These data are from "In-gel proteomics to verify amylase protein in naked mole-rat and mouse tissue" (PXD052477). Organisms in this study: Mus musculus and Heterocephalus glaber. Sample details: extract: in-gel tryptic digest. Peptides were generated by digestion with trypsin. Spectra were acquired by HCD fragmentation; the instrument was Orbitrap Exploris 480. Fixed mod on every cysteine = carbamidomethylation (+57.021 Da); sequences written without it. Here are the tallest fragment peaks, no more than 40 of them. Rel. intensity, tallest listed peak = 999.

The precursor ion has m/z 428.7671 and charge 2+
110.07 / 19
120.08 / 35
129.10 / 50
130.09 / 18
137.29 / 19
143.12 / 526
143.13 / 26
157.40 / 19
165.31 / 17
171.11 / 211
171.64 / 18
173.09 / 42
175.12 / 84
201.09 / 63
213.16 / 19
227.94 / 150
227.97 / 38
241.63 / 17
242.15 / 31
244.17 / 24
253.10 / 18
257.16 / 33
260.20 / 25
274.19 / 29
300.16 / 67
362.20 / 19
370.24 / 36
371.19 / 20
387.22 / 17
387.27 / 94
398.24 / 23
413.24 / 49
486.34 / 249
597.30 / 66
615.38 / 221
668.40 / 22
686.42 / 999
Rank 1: AVAEVLVR
P(correct): 0.99
Formula: C38H69N11O11
Precursor mass error: +2.2 ppm
Share of listed intensity explained: 81%
Bonds covered: 6 of 7
Order taken from the database: A1-V2
What each peak is:
y_1 175.12
y_2 274.19
y_3 387.27
y_4 486.34
y_5 615.38
y_6 686.42
b_2 171.11
b_3 242.15
b_4 371.19
y_2-NH3 257.16
y_3-NH3 370.24
a_2 143.12
int. AE-CO 173.09
int. AE 201.09
int. VL 213.16
int. VAE 300.16
int. AEVL 413.24